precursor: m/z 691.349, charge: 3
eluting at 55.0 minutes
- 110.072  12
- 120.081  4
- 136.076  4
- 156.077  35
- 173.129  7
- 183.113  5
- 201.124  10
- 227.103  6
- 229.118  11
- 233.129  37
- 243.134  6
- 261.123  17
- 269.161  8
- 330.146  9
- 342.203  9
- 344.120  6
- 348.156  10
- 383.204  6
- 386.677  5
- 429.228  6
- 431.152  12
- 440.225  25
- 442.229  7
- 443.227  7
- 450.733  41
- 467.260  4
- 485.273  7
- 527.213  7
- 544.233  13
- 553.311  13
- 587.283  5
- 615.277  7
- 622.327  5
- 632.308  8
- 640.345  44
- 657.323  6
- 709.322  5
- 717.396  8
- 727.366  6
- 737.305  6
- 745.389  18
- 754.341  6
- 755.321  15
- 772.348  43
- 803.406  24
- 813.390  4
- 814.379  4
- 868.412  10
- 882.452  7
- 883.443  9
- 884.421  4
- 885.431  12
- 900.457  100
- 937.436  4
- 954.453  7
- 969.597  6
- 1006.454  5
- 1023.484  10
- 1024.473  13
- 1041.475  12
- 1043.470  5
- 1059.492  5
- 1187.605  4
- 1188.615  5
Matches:
* LDLSNNDISSLPYSLGNLH [99%]
Modified residues: none
Molecular formula: C90H142N24O32
Monoisotopic mass: 2071.0222 Da
From protein: Leucine-rich repeat-containing protein 40 (LRRC40, Q9H9A6)
Position in protein: 317-335
Protein's organism: Homo sapiens
Neutral mass: 2071.025 Da
Stretches of unproven order: L1-D2, S4-N6
Annotated peaks:
mz,ion
110.072,H immonium
136.076,Y immonium
156.077,y1
201.124,a2
229.118,b2
233.129,internal PY-CO
261.123,internal PY
269.161,y2
330.146,internal PYS-H2O
342.203,b3
344.120,internal NND
348.156,internal PYS
383.204,y3
431.152,internal SNND
440.225,y4
450.733,y8^2
553.311,y5
622.327,y6-H2O
632.308,internal PYSLGN
640.345,y6
657.323,b6
754.341,b7-H2O
755.321,b7-NH3
772.348,b7
803.406,y7
868.412,b8-NH3
882.452,y8-H2O
885.431,b8
900.457,y8
954.453,b9-H2O
1059.492,b10
1187.605,y11
1188.615,y11 M+1

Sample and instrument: organism=Homo sapiens. How were the ions fragmented? By HCD.